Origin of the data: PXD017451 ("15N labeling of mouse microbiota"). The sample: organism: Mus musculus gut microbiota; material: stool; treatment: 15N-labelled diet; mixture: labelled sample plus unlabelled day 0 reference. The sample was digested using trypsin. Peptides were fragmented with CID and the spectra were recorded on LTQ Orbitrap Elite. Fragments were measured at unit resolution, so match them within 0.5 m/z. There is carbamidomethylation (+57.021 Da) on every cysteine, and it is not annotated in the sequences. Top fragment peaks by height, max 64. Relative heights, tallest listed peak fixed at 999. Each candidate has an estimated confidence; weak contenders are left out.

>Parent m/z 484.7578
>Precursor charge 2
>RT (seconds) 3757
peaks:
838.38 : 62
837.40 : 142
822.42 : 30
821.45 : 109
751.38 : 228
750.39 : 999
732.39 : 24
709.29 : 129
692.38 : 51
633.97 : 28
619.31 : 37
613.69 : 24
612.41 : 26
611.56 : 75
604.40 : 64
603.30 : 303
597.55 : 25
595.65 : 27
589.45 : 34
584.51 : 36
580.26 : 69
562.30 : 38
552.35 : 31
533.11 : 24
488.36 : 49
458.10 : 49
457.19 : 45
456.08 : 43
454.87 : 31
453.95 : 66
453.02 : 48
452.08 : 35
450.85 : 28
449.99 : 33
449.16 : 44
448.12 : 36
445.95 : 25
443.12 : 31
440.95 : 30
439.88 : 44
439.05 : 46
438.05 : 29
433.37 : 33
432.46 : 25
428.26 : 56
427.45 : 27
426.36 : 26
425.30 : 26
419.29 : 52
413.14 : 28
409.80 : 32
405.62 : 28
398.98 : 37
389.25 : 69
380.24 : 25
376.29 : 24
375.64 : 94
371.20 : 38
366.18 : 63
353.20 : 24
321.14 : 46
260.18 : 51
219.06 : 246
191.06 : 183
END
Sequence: FAFEVDKI
Assignment confidence: almost certain
Modifications: none
Theoretical neutral mass: 967.5015 Da
Bonds covered: 5 of 7
Neutral mass: 967.501 Da
Order not fixed by the main ion series: E4-D6
Interpreted peaks: 191.06 = a2, 219.06 = b2, 260.18 = y2, 366.18 = b3, 375.64 = y6^2, 603.30 = y5, 604.40 = y5+i, 709.29 = b6, 732.39 = y6-H2O, 750.39 = y6, 751.38 = y6+i, 821.45 = y7, 822.42 = y7+i, 837.40 = b7, 838.38 = b7+i